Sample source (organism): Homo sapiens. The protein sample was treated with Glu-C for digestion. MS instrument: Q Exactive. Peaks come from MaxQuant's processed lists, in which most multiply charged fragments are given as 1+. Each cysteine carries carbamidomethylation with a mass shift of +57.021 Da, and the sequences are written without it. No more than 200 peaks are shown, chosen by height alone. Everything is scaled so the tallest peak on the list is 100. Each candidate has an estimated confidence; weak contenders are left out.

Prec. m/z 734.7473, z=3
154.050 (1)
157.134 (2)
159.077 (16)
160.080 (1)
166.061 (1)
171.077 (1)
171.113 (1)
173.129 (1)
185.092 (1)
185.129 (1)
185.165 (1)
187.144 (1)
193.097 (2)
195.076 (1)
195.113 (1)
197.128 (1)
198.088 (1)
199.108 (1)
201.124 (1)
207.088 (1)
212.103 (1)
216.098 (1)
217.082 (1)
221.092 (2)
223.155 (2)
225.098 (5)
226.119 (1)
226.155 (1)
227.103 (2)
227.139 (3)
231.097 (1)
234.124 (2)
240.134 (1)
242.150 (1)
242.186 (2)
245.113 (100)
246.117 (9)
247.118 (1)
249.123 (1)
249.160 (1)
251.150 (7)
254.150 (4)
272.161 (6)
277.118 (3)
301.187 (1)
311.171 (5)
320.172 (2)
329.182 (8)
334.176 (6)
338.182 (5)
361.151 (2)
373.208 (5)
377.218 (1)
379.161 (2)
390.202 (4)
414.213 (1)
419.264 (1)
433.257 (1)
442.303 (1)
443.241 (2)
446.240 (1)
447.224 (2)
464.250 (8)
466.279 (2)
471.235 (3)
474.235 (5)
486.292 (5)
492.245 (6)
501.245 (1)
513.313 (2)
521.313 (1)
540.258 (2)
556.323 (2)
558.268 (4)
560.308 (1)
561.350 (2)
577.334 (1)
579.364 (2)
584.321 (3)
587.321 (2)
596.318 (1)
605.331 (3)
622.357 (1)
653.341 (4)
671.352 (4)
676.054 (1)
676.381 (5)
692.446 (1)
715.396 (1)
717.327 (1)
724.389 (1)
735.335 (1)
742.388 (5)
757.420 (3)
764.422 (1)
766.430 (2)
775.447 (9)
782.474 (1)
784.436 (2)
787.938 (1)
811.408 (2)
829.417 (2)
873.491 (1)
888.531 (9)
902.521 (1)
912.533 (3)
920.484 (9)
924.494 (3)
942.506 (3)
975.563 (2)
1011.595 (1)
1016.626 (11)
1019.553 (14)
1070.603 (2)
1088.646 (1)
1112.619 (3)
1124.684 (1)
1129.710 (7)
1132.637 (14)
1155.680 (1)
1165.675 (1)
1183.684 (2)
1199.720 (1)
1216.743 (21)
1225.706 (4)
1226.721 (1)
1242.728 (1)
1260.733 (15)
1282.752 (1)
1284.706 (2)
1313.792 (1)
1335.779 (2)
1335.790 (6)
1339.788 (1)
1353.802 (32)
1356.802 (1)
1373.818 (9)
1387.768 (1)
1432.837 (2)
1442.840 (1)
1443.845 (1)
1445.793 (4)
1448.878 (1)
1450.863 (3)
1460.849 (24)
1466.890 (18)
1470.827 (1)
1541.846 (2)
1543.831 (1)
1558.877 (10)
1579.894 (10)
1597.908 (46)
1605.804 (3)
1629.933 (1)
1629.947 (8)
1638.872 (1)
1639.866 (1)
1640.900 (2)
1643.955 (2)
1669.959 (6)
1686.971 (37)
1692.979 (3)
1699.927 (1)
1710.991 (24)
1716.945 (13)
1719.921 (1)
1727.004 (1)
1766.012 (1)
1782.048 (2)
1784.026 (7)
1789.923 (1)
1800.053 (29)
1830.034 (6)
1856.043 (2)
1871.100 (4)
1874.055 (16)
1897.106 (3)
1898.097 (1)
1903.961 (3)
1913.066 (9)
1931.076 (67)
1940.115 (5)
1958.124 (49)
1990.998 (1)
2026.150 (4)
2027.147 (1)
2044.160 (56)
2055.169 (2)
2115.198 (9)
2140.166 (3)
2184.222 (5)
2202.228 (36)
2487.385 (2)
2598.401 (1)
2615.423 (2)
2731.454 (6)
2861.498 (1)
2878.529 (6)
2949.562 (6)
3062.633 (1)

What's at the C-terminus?
Glutamate, i.e. E.

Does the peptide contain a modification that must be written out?
The answer is no.

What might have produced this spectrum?
SALGYLHSIKIVYRDLKPE
Estimated confidence: almost certain

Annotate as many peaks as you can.
245.113 = y2, 1931.076 = y16, 2044.160 = y17, 1958.124 = b17, 1597.908 = y13, 2202.228 = parent, 1710.991 = y14, 1460.849 = y12, 159.077 = b2, 1874.055 = y15, 1260.733 = y10, 1132.637 = y9, 1019.553 = y8, 1716.945 = b15, 1579.894 = y13-H2O, 246.117 = y2 isotope, 1913.066 = y16-H2O, 1373.818 = y11, 920.484 = y7, 2115.198 = y18, 329.182 = b4, 464.250 = a5, 251.150 = int(LH), 492.245 = b5, 272.161 = b3, 334.176 = int(LGY), 1830.034 = b16, 1940.115 = b17-H2O, 225.098 = int(HS), 474.235 = b5-H2O, 486.292 = y4, 373.208 = y3, 742.388 = b7, 338.182 = int(LHS), 311.171 = b4-H2O, 2026.150 = y17-H2O, 254.150 = b3-H2O, 471.235 = int(GYLH), 924.494 = b9-H2O, 757.420 = y6, 942.506 = b9, 605.331 = b6, 1692.979 = y14-H2O, 829.417 = b8, 320.172 = int(YR), 2055.169 = b18, 157.134 = int(AL-CO), 242.186 = int(IK), 513.313 = int(RDLK), 1183.684 = b11, 587.321 = b6-H2O, 221.092 = int(GY), 1070.603 = b10, 227.103 = y2-H2O, 193.097 = int(GY-CO), 223.155 = int(LH-CO), 811.408 = b8-H2O, 1856.043 = y15-H2O, 466.279 = int(HSIK), 414.213 = int(YLH), 185.129 = int(AL), 2027.147 = y17-H2O isotope, 1242.728 = y10-H2O, 301.187 = a4, 171.113 = int(LG), 577.334 = a6, 173.129 = int(SI-CO), 226.155 = int(KP), 1699.927 = b15-NH3, 242.150 = int(ALG), 1165.675 = b11-H2O, 201.124 = int(SI), 442.303 = int(SIKI), 160.080 = b2 isotope, 247.118 = y2 2nd isotope, 1442.840 = y12-H2O, 501.245 = int(YLHS), 622.357 = y10-NH3++, 1356.802 = y11-NH3, 1443.845 = y12-H2O isotope, 1282.752 = b12, 207.088 = int(HS-H2O)

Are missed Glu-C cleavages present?
Missed sites: 0.

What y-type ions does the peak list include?
y2, y3, y4, y6, y7, y8, y9, y10, y11, y12, y13, y14, y15, y16, y17 and y18.